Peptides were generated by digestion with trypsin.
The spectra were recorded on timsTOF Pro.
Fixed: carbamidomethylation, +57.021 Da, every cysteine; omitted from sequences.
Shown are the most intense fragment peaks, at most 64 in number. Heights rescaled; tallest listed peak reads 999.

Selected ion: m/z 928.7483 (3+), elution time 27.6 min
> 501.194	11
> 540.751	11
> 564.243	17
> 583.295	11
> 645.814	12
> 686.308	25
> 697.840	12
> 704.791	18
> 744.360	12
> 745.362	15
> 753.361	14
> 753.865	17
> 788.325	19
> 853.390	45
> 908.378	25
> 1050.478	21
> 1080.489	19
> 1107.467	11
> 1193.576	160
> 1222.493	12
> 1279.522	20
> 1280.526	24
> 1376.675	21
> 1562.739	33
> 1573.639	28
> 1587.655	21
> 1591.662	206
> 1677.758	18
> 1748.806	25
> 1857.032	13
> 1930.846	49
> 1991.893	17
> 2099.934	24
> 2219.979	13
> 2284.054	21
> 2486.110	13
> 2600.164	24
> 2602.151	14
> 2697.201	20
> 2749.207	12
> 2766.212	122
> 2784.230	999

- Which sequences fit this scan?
  - SPNSDGKPAPELPSQGDAQNTEEQCK (almost certain, 99%)

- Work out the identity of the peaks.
  b5 at 501.194 | b11²⁺ at 540.751 | y4 at 564.243 | b13²⁺ at 645.814 | b7 at 686.308 | b15-H2O²⁺ at 744.360 | b15²⁺ at 753.361 | b15²⁺ iso1 at 753.865 | y7 at 908.378 | b11 at 1080.489 | y9 at 1107.467 | b12 at 1193.576 | y10 at 1222.493 | y11 at 1279.522 | y11 iso1 at 1280.526 | b16 at 1562.739 | y14-H2O at 1573.639 | y14 at 1591.662 | b17 at 1677.758 | b18 at 1748.806 | y17 at 1930.846 | y21 at 2284.054 | y23 at 2486.110 | y24 at 2600.164 | y25 at 2697.201 | p at 2784.230